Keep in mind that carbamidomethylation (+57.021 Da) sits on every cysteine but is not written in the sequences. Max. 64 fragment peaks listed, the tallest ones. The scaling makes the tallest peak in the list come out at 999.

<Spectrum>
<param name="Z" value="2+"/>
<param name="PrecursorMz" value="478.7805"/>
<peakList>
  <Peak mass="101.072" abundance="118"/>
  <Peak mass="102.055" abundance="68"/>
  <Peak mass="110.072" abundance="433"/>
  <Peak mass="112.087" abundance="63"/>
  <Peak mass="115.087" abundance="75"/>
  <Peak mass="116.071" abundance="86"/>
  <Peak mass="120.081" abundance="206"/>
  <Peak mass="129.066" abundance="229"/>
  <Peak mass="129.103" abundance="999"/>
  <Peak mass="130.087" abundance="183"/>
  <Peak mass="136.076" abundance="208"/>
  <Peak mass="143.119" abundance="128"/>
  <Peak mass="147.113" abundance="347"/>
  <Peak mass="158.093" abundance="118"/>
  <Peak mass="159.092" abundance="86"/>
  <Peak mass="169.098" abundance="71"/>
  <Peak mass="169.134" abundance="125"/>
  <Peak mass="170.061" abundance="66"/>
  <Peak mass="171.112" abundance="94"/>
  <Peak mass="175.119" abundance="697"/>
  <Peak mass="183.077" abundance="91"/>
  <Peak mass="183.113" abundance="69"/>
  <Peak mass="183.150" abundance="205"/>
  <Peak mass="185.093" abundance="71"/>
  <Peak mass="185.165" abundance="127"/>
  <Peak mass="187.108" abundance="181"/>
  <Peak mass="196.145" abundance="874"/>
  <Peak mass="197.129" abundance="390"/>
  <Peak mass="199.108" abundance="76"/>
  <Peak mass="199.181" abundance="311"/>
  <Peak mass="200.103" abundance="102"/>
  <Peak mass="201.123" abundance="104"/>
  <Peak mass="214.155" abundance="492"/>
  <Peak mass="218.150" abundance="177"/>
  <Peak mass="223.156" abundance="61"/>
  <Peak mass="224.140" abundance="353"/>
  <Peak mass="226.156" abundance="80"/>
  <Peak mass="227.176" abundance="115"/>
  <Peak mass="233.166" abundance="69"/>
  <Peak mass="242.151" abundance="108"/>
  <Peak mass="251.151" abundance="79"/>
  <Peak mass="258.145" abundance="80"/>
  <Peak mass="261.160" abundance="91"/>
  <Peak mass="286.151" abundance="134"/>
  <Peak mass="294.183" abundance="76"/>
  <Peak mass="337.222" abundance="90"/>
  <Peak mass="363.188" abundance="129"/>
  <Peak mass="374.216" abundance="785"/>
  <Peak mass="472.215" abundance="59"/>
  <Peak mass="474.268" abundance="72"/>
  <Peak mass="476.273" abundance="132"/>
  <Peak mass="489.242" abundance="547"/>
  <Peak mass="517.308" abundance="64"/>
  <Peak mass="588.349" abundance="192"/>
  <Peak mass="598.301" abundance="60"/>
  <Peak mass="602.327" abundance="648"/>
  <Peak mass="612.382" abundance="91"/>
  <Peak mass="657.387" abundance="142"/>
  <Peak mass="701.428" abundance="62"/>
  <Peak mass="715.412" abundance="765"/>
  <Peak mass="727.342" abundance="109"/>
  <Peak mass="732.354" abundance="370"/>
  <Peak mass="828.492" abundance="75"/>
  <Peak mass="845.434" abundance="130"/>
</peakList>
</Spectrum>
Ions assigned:
ion	m/z
y1 +R	175.119
y3 +AQ	374.216
y4 +D	489.242
y5 +L	602.327
y6 +I	715.412
y7 +I	828.492
b2 +QI	242.151
y1-NH3	158.093
y2-NH3	286.151
y4-NH3	472.215
b2-H2O	224.140
b3-H2O	337.222
a1	101.072
a2	214.155
imm R-NH3	112.087
Putative IDs:
#1 QIILDAQR (near certain, 99%)
Modifications: none
Molecular formula: C41H73N13O13
Precursor error: +1.4 ppm
Explained intensity: 38%
Bonds covered: 6 of 7
Order taken from the database: A6-Q7

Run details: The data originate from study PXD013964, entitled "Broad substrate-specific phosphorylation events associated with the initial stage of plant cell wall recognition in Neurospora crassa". The biological source of the sample is Neurospora crassa. The sample was digested using trypsin. Note that the instrument was Q Exactive.